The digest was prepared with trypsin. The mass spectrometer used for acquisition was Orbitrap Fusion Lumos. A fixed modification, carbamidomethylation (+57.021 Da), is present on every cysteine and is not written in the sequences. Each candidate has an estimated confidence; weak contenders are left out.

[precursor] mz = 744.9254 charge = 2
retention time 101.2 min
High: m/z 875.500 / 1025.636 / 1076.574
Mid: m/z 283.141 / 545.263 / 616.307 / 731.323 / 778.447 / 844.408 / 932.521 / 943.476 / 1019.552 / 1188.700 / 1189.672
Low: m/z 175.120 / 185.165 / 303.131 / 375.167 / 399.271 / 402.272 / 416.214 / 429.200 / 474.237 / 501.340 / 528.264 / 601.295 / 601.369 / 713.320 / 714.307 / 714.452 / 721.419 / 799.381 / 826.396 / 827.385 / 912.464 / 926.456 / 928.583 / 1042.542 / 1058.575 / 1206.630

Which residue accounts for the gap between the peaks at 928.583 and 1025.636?
The gap is 97.053, which matches proline (P), residue mass 97.053.

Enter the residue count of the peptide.
The peptide is 13 residues long.

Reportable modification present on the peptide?
None.

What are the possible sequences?
ATQYPTLLLELAR (secure)

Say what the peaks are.
y9	1025.636
y10	1188.700
b3-H2O	283.141
y8	928.583
y6	714.452
y5	601.369
y1	175.120

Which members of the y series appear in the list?
y1, y5, y6, y8, y9 and y10.

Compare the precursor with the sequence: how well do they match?
m/z (calc) = 744.9247; error = +1.0 ppm.